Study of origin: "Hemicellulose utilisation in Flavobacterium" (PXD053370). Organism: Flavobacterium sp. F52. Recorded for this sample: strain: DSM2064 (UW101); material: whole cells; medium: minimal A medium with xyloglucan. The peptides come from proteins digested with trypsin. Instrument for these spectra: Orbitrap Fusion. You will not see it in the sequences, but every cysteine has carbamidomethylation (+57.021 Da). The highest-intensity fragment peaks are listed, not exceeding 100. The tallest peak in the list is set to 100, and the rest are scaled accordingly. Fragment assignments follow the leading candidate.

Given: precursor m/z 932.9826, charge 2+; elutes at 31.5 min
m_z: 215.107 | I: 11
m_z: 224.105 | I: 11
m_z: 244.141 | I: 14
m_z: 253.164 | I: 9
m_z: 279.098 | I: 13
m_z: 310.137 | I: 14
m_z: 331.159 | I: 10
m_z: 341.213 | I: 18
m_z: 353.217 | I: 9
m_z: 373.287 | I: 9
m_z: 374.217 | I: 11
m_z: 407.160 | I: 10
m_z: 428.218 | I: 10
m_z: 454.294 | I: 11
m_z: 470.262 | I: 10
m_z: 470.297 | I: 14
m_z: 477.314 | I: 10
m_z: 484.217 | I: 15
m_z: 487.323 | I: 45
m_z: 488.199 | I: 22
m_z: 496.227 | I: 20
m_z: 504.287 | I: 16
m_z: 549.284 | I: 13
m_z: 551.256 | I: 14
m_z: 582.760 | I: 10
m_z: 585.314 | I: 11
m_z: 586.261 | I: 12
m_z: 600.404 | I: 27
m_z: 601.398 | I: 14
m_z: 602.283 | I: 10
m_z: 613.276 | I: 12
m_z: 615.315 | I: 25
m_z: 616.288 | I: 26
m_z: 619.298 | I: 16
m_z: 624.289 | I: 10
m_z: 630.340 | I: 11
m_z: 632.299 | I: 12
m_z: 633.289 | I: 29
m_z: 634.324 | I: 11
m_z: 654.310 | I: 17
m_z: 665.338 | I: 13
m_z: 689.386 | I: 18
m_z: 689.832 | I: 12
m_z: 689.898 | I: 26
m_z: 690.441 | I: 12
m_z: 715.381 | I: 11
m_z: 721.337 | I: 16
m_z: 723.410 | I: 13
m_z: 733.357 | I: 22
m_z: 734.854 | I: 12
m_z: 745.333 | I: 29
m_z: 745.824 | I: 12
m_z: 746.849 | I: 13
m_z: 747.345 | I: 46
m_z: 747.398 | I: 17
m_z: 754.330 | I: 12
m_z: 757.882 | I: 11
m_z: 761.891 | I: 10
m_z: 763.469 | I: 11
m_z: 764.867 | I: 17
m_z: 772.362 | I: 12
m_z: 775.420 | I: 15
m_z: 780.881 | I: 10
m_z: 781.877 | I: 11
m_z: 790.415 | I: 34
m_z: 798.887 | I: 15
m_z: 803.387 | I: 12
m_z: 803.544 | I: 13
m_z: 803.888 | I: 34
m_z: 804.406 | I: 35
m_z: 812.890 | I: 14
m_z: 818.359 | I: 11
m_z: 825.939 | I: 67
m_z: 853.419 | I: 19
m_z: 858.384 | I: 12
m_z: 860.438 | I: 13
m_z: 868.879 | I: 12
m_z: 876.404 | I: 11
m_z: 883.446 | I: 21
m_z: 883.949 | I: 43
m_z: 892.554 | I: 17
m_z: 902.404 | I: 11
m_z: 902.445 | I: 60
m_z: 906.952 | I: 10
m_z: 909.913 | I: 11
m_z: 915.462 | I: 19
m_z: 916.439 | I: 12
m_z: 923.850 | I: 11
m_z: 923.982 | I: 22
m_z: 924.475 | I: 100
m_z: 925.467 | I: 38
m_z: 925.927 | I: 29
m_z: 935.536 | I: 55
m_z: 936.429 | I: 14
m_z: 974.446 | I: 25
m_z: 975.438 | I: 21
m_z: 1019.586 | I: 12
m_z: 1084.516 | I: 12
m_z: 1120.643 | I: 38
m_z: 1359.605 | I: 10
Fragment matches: 215.11 [b2+]; 331.16 [int(SDK)]; 373.29 [y3+]; 470.30 [y4-NH3+]; 487.32 [y4+]; 488.20 [b5+]; 600.40 [y5+]; 616.29 [b6+]; 624.29 [b11-H2O++]; 633.29 [b11++]; 689.39 [y11++]; 689.83 [b12++]; 745.33 [b7+]; 746.85 [b13++]; 763.47 [y6+]; 790.42 [y13++]; 803.39 [b14++]; 825.94 [y14++]; 883.45 [y15++]; 883.95 [y15++ isotope]; 923.98 [prec-H2O++]; 924.48 [prec-NH3++]; 974.45 [b9+]; 1019.59 [y8+]; 1120.64 [y9+]
Top candidate: VDASDKETQQYINLIK
Confidence: near certain, 99%
Modified residues: none | Molecular formula: C81H133N21O29 | Share of listed intensity explained: 35% | Precursor neutral mass: 1863.951 Da